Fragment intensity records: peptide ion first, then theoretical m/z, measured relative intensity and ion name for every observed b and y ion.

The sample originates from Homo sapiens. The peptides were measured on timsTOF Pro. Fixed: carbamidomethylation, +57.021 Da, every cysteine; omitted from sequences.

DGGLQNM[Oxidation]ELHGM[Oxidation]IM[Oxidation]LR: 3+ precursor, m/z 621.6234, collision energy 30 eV
[230.077,0.929] b3
[445.223,0.798] y7++
[471.220,0.548] b5
[639.804,0.119] y10++
[696.825,1.000] y11++
[752.379,0.548] y6
[760.855,0.369] y12++
[817.397,0.452] y13++
[889.438,0.250] y7

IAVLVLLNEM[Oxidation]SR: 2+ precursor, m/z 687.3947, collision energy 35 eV
[262.151,0.325] y2
[284.197,0.546] b3
[397.281,0.536] b4
[409.186,0.320] y3
[496.349,0.309] b5
[538.229,0.180] y4
[609.433,0.289] b6
[652.272,0.665] y5
[765.356,1.000] y6
[878.440,0.716] y7
[965.603,0.165] b9
[977.508,0.387] y8
[1090.593,0.191] y9
[1189.661,0.186] y10
[1260.698,0.119] y11

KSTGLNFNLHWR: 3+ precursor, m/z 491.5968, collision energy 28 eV
[306.174,0.261] y4++
[361.198,0.615] y2
[363.196,0.296] y5++
[374.203,0.150] b4
[487.287,0.181] b5
[493.751,0.270] y7++
[498.257,1.000] y3
[550.293,0.310] y8++
[578.804,0.319] y9++
[601.330,0.265] b6
[611.341,0.403] y4
[629.328,0.221] y10++
[725.384,0.203] y5
[748.399,0.239] b7
[862.442,0.168] b8
[872.453,0.102] y6
[986.495,0.239] y7
[1099.580,0.301] y8
[1156.601,0.146] y9

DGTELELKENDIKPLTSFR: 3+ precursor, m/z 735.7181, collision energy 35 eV
[274.103,0.132] b3
[322.187,0.168] y2
[360.706,0.139] y6++
[403.146,0.233] b4
[409.219,0.086] y3
[424.753,0.228] y7++
[481.295,0.182] y8++
[510.267,0.141] y4
[516.230,0.054] b5
[538.809,0.017] y9++
[595.830,0.103] y10++
[622.786,0.089] b11++
[623.351,0.090] y5
[645.273,0.109] b6
[660.351,0.087] y11++
[720.404,1.000] y6
[724.399,0.224] y12++
[758.357,0.023] b7
[780.941,0.187] y13++
[791.902,0.149] b14++
[845.462,0.141] y14++
[848.499,0.170] y7
[886.452,0.052] b8
[902.004,0.093] y15++
[961.583,0.122] y8
[966.525,0.113] y16++
[1015.494,0.064] b9
[1017.049,0.067] y17++
[1076.610,0.061] y9
[1129.537,0.031] b10
[1190.653,0.037] y10
[1244.564,0.066] b11
[1357.648,0.020] b12
[1447.790,0.017] y12

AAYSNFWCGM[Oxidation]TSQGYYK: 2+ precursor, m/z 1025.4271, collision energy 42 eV
[306.145,0.536] b3
[310.176,0.457] y2
[393.177,0.402] b4
[473.239,0.465] y3
[507.220,0.323] b5
[530.261,1.000] y4
[654.288,0.842] b6
[658.320,0.662] y5
[745.352,0.268] y6
[840.367,0.496] b7
[846.399,0.079] y7
[993.435,0.819] y8
[1000.398,0.441] b8
[1050.456,0.449] y9
[1057.420,0.504] b9
[1204.455,0.362] b10
[1210.487,0.189] y10
[1305.503,0.291] b11
[1396.566,0.417] y11
[1543.634,0.165] y12